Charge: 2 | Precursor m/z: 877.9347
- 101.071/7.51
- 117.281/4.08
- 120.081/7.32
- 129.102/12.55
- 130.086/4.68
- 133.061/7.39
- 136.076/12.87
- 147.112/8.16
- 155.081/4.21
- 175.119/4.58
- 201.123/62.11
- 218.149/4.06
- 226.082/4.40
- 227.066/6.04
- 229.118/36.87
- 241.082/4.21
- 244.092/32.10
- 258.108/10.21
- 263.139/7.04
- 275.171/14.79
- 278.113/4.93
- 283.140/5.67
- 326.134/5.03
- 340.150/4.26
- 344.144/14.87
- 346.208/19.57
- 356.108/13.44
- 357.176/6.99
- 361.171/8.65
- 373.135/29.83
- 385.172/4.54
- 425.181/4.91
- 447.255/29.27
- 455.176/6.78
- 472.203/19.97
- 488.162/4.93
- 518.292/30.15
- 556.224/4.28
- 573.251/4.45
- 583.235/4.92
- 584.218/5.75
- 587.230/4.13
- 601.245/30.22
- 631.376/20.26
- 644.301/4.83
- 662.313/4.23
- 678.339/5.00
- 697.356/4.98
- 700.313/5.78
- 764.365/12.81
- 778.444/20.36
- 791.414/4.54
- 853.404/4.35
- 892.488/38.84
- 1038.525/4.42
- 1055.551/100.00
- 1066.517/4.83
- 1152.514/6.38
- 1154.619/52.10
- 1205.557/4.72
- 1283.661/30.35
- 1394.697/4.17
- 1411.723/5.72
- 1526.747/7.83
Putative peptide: DIN(+0.98)QEVYNFLATAGAK
Match confidence: 99%
Runners-up: none
Molecular formula: C78H119N19O27; Theoretical neutral mass: 1753.8523 Da; Backbone bonds with an ion: 14 of 15; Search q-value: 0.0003; Protein match: Aconitate hydratase, mitochondrial (ACO2, Q99798); Neutral mass: 1753.855 Da; Order not fixed by the main ion series: D1-I2
Fragment annotation: 147.112 (y1), 218.149 (y2), 275.171 (y3), 346.208 (y4), 447.255 (y5), 518.292 (y6), 631.376 (y7), 778.444 (y8), 892.488 (y9), 1055.551 (y10), 1154.619 (y11), 1283.661 (y12), 1411.723 (y13), 1526.747 (y14), 229.118 (b2), 344.144 (b3), 472.203 (b4), 601.245 (b5), 700.313 (b6), 129.102 (y1-H2O), 130.086 (y1-NH3), 1038.525 (y10-NH3), 1394.697 (y13-NH3), 697.356 (y13-H2O 2+), 326.134 (b3-H2O), 455.176 (b4-NH3), 583.235 (b5-H2O), 584.218 (b5-NH3), 201.123 (a2), 573.251 (a5), 244.092 (int N(+0.98)Q), 258.108 (int QE), 263.139 (int VY), 278.113 (int YN), 357.176 (int IN(+0.98)Q), 373.135 (int N(+0.98)QE), 425.181 (int YNF), 101.071 (imm Q), 120.081 (imm F), 136.076 (imm Y)

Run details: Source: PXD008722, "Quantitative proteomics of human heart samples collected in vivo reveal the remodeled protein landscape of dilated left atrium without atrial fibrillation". Species: Homo sapiens. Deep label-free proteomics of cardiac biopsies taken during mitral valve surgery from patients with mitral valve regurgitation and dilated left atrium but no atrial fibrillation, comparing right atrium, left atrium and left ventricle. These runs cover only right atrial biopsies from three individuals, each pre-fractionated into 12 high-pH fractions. Experimental condition: material: right atrium biopsy; clinical group: mitral valve regurgitation; fraction: 3. The proteins were cleaved with trypsin. Fragmentation: HCD; instrument: Q Exactive.